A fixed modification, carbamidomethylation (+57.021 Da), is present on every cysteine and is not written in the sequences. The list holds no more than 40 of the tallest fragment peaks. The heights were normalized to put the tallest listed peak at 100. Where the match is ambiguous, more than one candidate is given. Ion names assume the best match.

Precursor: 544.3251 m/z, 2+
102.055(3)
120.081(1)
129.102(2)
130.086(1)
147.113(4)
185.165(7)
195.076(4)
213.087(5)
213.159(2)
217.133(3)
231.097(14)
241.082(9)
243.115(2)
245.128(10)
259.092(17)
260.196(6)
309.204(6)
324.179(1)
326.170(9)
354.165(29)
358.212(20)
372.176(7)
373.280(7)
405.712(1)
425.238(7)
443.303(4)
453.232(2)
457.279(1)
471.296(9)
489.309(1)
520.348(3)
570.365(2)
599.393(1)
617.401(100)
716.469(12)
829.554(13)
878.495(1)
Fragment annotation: 147.113 = y1 +K | 260.196 = y2 +L | 373.280 = y3 +L | 520.348 = y4 +F | 617.401 = y5 +P | 309.204 = y5++ | 716.469 = y6 +V | 829.554 = y7 +L | 259.092 = b2 +EE | 372.176 = b3 +L | 129.102 = y1-H2O | 130.086 = y1-NH3 | 241.082 = b2-H2O | 354.165 = b3-H2O | 453.232 = b4-H2O | 102.055 = a1 | 231.097 = a2 | 185.165 = LV-CO internal | 213.159 = LV internal | 217.133 = PF-CO internal | 245.128 = PF internal | 358.212 = PFL internal | 457.279 = LVPF internal | 471.296 = PFLL internal | 120.081 = immonium F
Shortlist:
  EELVPFLLK [confident, 99%]
Modifications: none; Formula: C53H86N10O14; Monoisotopic mass: 1086.6325 Da; Precursor error: +2.9 ppm; Cleavages seen: 7 of 8; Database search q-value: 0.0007; Neutral mass: 1086.636 Da

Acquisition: The sample: run type: standard; material: synthetic tryptic peptide pool. Instrument used: Orbitrap Fusion ETD. Fragmentation used: HCD. These are synthetic peptides, not a digest.